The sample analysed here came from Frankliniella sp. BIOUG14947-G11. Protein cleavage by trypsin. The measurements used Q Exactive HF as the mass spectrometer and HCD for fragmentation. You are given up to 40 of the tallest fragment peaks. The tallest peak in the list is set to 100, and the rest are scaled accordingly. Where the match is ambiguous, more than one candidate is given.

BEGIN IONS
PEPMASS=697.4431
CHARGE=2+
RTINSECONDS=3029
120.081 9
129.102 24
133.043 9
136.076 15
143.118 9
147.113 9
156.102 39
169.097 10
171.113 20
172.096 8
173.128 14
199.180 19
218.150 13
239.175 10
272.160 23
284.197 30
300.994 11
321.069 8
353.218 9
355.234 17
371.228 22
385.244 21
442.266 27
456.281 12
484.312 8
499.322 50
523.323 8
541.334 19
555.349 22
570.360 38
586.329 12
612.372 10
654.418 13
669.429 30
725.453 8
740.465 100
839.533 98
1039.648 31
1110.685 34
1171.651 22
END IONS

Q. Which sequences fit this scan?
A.
1. VAIAK[+72.0211]VAVAPAIAK, probability 90%

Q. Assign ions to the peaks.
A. 129.10 -> y(1)-18; 143.12 -> a(2); 147.11 -> y(1); 169.10 -> internal-AP; 171.11 -> b(2); 218.15 -> y(2); 272.16 -> internal-AK[+72.0211]; 284.20 -> b(3); 353.22 -> internal-APAI; 355.23 -> b(4); 371.23 -> internal-AK[+72.0211]V; 385.24 -> y(4)-17; 442.27 -> internal-AK[+72.0211]VA; 456.28 -> internal-AIAK[+72.0211]; 484.31 -> internal-IAK[+72.0211]V; 499.32 -> y(5); 523.32 -> b(11)-18^2+; 555.35 -> b(5); 570.36 -> y(6); 654.42 -> b(6); 669.43 -> y(7); 725.45 -> b(7); 740.47 -> y(8); 839.53 -> y(9); 1039.65 -> y(10); 1110.69 -> y(11)

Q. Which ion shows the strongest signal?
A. Identity of m/z 740.465: y(8) - the last 8 residues (AVAPAIAK), charge 1+.

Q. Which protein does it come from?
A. Larval cuticle protein A3A-like (LOC113202389, A0A6J1RTZ4, Frankliniella occidentalis), residues 138 to 151.

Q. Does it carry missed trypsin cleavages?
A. There are none.